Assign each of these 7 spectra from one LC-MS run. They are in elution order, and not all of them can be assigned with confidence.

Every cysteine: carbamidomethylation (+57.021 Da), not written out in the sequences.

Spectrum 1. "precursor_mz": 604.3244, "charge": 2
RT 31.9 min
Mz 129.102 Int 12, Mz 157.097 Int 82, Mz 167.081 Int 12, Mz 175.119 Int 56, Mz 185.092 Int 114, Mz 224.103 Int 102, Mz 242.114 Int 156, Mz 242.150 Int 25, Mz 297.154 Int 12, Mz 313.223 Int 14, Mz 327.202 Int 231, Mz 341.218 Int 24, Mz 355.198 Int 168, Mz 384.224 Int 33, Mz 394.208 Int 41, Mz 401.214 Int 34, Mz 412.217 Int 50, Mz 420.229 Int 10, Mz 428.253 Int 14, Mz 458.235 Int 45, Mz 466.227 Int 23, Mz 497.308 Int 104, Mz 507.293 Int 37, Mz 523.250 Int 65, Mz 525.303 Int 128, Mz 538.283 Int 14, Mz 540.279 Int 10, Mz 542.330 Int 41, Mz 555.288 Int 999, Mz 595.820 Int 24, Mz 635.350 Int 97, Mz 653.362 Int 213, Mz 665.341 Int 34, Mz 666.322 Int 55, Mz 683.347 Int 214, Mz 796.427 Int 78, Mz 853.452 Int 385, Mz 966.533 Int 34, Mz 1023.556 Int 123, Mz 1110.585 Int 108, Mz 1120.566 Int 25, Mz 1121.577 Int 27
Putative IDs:
* PSGLGLQPGPER	very high
Monoisotopic mass: 1206.6357 Da
Cleavages seen: 10 of 11
From protein: Rho GTPase-activating protein 44 (ARHGAP44, Q17R89)
Protein's organism: Homo sapiens
Order not fixed by the main ion series: P10-E11
Marked peaks: y5 at 555.288, y8 at 853.452, a4 at 327.202, y6 at 683.347, b7 at 653.362, b4 at 355.198, b3 at 242.114, b6 at 525.303, y10 at 1023.556, b2 at 185.092, y11 at 1110.585, a6 at 497.308, b3-18 at 224.103, b7-18 at 635.350, a2 at 157.097, y7 at 796.427, y1 at 175.119, y6-17 at 666.322, b5 at 412.217, y4 at 458.235, b5-18 at 394.208, b6-18 at 507.293, y6-18 at 665.341, y9 at 966.533, y3 at 401.214, a5 at 384.224, LQ internal at 242.150, GLGL internal at 341.218, b2-18 at 167.081

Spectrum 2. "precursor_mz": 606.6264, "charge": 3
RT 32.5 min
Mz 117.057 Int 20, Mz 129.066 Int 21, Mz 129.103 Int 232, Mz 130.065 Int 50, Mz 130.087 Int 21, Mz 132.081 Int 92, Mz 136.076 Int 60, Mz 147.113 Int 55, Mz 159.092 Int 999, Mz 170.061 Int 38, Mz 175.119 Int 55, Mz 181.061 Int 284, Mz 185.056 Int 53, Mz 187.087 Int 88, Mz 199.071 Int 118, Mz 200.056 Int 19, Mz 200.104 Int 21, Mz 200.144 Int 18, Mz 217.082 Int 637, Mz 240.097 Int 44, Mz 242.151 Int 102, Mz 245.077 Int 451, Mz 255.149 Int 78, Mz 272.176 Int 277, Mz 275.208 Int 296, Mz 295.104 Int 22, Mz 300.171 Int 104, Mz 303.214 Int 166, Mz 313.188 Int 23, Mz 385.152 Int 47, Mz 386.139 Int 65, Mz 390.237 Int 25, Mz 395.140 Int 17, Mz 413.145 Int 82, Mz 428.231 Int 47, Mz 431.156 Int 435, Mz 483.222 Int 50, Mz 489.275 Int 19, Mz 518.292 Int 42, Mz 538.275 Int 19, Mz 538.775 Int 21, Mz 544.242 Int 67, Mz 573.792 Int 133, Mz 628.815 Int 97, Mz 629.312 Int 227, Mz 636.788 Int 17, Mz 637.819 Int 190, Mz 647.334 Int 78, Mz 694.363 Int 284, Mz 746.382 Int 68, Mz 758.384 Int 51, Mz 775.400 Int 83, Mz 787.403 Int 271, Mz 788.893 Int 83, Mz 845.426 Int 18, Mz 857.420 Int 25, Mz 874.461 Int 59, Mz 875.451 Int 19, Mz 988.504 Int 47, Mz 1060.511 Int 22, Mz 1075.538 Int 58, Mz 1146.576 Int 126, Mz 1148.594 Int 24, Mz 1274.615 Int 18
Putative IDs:
* DEWIQASNVQEQDKK	very high
Monoisotopic mass: 1816.8592 Da
Cleavages seen: 13 of 14
From protein: Rho GTPase-activating protein 44 (ARHGAP44, Q17R89)
Protein's organism: Homo sapiens
Order not fixed by the main ion series: D1-E2
Marked peaks: immonium W at 159.092, a2 at 217.082, b2 at 245.077, b3 at 431.156, y2 at 275.208, y12^2+ at 694.363, WI-28 internal at 272.176, y13^2+ at 787.403, y1-18 at 129.103, y11-17^2+ at 629.312, y11^2+ at 637.819, y10^2+ at 573.792, y10 at 1146.576, WI internal at 300.171, IQ internal at 242.151, y11-18^2+ at 628.815, y6 at 775.400, b3-18 at 413.145, y5 at 647.334, b4 at 544.242, y7 at 874.461, y9 at 1075.538, y1 at 147.113, y8 at 988.504, WIQ internal at 428.231, y4 at 518.292, y3 at 390.237, IQA internal at 313.188, y9^2+ 13C at 538.775, y1-17 at 130.087, QA internal at 200.104, y9^2+ at 538.275

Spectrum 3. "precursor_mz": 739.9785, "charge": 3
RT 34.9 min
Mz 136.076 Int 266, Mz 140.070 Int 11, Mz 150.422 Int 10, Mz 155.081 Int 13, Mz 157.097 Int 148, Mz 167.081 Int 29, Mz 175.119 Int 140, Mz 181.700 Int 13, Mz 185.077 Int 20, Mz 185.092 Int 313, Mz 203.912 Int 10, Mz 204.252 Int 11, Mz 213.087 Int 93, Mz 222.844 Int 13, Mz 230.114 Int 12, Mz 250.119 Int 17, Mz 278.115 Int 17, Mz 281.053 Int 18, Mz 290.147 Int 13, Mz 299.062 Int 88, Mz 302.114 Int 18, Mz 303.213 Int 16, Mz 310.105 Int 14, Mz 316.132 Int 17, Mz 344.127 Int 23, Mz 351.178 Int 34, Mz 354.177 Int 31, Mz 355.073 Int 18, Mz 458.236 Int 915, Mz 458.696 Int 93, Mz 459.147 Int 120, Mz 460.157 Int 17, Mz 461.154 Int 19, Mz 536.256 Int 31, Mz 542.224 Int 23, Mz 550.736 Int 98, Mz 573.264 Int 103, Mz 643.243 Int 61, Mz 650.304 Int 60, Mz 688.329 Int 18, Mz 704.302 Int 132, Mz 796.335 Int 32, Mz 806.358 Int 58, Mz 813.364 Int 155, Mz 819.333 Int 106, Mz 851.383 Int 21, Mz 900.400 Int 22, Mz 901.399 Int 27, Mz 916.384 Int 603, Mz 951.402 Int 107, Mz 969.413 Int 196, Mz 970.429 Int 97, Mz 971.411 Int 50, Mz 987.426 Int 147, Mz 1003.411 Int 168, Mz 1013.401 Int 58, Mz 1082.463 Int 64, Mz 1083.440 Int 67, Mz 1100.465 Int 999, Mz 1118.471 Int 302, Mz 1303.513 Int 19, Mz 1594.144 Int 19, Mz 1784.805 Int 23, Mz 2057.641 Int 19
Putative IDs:
* VNHNANYSSMPSPDMDPADR	very high
Monoisotopic mass: 2216.9215 Da
Cleavages seen: 15 of 19
From protein: Rho GTPase-activating protein 44 (ARHGAP44, Q17R89)
Protein's organism: Homo sapiens
Order not fixed by the main ion series: V1-H3, N4-A5, P17-A18
Marked peaks: y10 at 1100.465, y4 at 458.236, y8 at 916.384, PS internal at 185.092, b10 at 1118.471, immonium Y at 136.076, b9-18 at 969.413, y9 at 1003.411, b7 at 813.364, PS-28 internal at 157.097, b9 at 987.426, y1 at 175.119, y6 at 704.302, y7 at 819.333, y5 at 573.264, y10^2+ at 550.736, y8^2+ at 458.696, PD internal at 213.087, y10-17 at 1083.440, y10-18 at 1082.463, PSPDMD internal at 643.243, b6 at 650.304, b19-18^2+ at 1013.401, b3 at 351.178, b7-17 at 796.335, b5 at 536.256, PS-18 internal at 167.081, y10-17^2+ at 542.224, PDM internal at 344.127, b8 at 900.400, NY-28 internal at 250.119, NY internal at 278.115, SMP internal at 316.132, y2 at 290.147

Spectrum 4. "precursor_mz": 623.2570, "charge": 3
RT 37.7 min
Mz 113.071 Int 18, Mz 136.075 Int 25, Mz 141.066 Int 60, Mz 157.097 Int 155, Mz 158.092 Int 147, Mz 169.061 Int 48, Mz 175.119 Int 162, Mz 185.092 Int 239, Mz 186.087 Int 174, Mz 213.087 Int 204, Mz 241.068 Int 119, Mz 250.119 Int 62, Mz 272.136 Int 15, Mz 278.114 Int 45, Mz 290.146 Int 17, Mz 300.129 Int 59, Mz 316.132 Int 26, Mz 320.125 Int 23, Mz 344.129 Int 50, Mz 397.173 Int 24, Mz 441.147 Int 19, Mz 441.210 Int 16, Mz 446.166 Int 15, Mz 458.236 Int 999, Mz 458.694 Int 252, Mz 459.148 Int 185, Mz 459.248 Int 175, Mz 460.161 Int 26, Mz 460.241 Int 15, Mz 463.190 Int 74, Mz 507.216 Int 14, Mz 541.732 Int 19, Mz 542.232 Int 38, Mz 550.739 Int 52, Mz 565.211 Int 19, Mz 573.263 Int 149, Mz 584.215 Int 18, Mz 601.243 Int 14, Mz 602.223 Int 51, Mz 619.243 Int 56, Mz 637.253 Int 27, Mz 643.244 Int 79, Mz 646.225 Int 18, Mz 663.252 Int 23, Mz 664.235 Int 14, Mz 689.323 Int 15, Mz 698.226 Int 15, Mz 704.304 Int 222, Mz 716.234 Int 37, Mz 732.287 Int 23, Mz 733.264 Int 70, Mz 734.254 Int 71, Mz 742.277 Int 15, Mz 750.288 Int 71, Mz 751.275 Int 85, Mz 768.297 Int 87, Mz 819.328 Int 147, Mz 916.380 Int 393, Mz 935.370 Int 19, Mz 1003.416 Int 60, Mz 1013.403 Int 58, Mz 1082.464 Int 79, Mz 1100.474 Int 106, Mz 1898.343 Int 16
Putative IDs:
* NANYSSMPSPDMDPADR	very high
Monoisotopic mass: 1866.7513 Da
Cleavages seen: 13 of 16
From protein: Rho GTPase-activating protein 44 (ARHGAP44, Q17R89)
Protein's organism: Homo sapiens
Order not fixed by the main ion series: N1-A2, P14-A15
Marked peaks: y4 at 458.236, y8 at 916.380, y8^2+ at 458.694, PS internal at 185.092, y6 at 704.304, PD internal at 213.087, b2 at 186.087, y1 at 175.119, PS-28 internal at 157.097, y5 at 573.263, a2 at 158.092, y7 at 819.328, y10 at 1100.474, b7 at 768.297, b7-17 at 751.275, y10-18 at 1082.464, PSPDMD internal at 643.244, b4 at 463.190, b7-18 at 750.288, NY-28 internal at 250.119, y9 at 1003.416, b3 at 300.129, b6-18 at 619.243, y10^2+ at 550.739, PDM internal at 344.129, b2-17 at 169.061, NY internal at 278.114, b6 at 637.253, SMP internal at 316.132, immonium Y at 136.075, PSPD internal at 397.173, y10-18^2+ at 541.732, y2 at 290.146, y4-17 at 441.210, b4-17 at 446.166, a3 at 272.136

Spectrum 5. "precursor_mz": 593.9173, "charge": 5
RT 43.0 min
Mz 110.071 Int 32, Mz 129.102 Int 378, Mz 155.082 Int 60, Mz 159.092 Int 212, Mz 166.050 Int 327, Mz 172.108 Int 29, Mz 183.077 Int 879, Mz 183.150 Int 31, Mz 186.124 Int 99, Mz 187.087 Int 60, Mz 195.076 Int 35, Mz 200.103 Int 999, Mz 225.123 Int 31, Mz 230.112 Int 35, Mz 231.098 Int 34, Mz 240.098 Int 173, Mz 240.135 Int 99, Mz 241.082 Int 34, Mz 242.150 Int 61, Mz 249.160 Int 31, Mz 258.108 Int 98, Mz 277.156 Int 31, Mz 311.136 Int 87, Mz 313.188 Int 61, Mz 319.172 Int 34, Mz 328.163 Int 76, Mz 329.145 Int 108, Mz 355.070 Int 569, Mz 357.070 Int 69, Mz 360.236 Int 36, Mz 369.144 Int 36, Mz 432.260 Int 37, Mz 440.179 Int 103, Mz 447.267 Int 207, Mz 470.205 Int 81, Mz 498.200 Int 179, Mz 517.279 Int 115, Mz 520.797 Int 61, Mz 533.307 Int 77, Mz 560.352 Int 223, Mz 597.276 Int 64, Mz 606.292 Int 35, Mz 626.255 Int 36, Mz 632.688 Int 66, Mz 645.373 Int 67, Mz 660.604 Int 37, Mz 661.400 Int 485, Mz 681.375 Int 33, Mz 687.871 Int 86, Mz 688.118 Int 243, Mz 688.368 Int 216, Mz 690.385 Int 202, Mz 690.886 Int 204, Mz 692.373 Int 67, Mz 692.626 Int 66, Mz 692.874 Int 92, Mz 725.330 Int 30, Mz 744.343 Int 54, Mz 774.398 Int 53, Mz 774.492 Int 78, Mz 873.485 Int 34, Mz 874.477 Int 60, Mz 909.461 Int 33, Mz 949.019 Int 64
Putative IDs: none found

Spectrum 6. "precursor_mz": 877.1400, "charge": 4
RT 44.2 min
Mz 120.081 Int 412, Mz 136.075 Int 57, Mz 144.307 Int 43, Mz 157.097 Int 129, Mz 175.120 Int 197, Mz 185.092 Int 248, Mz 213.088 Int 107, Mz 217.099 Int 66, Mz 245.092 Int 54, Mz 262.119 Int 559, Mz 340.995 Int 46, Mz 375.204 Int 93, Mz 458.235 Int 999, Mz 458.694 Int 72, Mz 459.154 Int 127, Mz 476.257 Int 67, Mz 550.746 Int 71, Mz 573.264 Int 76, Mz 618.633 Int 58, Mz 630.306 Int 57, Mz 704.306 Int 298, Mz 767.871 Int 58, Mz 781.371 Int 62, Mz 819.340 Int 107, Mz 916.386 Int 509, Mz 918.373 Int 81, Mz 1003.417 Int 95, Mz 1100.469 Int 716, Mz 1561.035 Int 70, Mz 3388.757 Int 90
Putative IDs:
* FNITGNYGSPVHVNHNANYSSMPSPDMDPADR as its M+1 isotope	high
Monoisotopic mass: 3503.5259 Da
Cleavages seen: 10 of 31
From protein: Rho GTPase-activating protein 44 (ARHGAP44, Q17R89)
Protein's organism: Homo sapiens
Order not fixed by the main ion series: F1-N2, G5-M22, P25-D26, P29-D31
Marked peaks: y4 at 458.235, y10 at 1100.469, b2 at 262.119, y8 at 916.386, immonium F at 120.081, y6 at 704.306, SP internal at 185.092, y1 at 175.120, SP-28 internal at 157.097, PDMD internal at 459.154, PD internal at 213.088, y9 at 1003.417, b3 at 375.204, y5 at 573.264, y8^2+ at 458.694, b4 at 476.257, immonium Y at 136.075, b2-17 at 245.092

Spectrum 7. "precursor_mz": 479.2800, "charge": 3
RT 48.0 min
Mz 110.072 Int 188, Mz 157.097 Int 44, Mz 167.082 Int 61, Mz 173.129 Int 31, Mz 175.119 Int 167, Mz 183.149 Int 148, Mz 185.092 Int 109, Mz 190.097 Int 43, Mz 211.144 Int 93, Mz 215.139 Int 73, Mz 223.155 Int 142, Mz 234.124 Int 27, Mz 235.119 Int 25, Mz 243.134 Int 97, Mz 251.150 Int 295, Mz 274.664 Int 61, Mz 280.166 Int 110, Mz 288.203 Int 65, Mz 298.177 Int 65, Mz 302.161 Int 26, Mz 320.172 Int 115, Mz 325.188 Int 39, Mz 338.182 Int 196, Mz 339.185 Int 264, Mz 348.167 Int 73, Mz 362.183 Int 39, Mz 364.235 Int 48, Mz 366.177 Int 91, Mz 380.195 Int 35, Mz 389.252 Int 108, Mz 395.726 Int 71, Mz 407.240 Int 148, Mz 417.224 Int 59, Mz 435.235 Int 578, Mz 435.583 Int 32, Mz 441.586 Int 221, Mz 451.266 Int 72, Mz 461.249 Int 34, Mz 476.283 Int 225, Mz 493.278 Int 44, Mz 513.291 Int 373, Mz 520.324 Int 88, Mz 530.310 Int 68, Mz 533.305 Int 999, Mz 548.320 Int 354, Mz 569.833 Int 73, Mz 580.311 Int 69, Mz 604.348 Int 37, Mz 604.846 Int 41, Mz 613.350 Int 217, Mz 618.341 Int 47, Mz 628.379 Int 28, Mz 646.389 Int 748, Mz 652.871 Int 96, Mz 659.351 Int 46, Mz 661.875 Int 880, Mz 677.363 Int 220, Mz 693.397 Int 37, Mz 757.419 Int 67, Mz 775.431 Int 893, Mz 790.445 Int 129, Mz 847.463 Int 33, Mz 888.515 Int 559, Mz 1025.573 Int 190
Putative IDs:
* IPSIHIELGSTLR	very high
Monoisotopic mass: 1434.8195 Da
Cleavages seen: 12 of 12
From protein: Rho GTPase-activating protein 44 (ARHGAP44, Q17R89)
Protein's organism: Homo sapiens
Order not fixed by the main ion series: none
Marked peaks: y5 at 533.305, y7 at 775.431, y12^2+ at 661.875, y6 at 646.389, PSIH internal at 435.235, y8 at 888.515, y9^2+ at 513.291, b5 at 548.320, IH internal at 251.150, y4 at 476.283, y12^3+ at 441.586, PSIHIE internal at 677.363, y11^2+ at 613.350, SIH internal at 338.182, y9 at 1025.573, immonium H at 110.072, y1 at 175.119, a2 at 183.149, IH-28 internal at 223.155, b7 at 790.445, SIH-18 internal at 320.172, b3-18 at 280.166, PS internal at 185.092, y3 at 389.252, IE internal at 243.134, y12-18^2+ at 652.871, b2 at 211.144, a5 at 520.324, TL internal at 215.139, y10^2+ at 569.833, SIHI internal at 451.266, b7^2+ at 395.726, b5-18 at 530.310, y7-18 at 757.419, y2 at 288.203, b3 at 298.177, b5^2+ at 274.664, PS-18 internal at 167.082, IHI internal at 364.235, IHIE internal at 493.278, PS-28 internal at 157.097, y11-18^2+ 13C at 604.846, HIE-18 internal at 362.183, y11-18^2+ at 604.348, HIE internal at 380.195, y6-18 at 628.379

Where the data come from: The sample was obtained from Homo sapiens. The fragmentation method was HCD.